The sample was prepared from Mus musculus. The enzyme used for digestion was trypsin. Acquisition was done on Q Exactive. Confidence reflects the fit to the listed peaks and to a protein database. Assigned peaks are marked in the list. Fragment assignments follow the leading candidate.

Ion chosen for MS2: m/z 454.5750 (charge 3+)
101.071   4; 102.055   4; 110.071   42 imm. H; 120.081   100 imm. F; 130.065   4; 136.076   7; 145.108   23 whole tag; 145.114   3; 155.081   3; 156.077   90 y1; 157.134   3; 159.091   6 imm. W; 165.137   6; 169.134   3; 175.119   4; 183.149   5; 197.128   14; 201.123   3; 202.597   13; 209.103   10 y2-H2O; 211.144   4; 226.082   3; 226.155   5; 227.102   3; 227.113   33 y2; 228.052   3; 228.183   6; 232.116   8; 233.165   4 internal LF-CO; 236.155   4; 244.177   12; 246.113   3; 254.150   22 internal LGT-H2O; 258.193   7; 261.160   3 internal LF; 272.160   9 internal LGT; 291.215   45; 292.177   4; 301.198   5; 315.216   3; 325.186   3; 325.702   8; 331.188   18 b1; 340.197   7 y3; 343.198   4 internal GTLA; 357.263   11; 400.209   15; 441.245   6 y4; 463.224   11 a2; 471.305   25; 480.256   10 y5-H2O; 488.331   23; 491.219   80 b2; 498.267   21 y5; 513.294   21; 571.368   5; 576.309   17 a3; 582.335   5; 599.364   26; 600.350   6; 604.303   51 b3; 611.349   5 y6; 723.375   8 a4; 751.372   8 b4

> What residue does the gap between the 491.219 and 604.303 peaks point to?
The interval measures 113.084 and matches leucine or isoleucine (L/I), residue mass 113.084.

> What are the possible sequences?
(itraq4)-WC(cam)LFLGTLAH (0.99)

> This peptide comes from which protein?
Alpha-N-acetylglucosaminidase (Naglu, O88325), residues 673 to 682.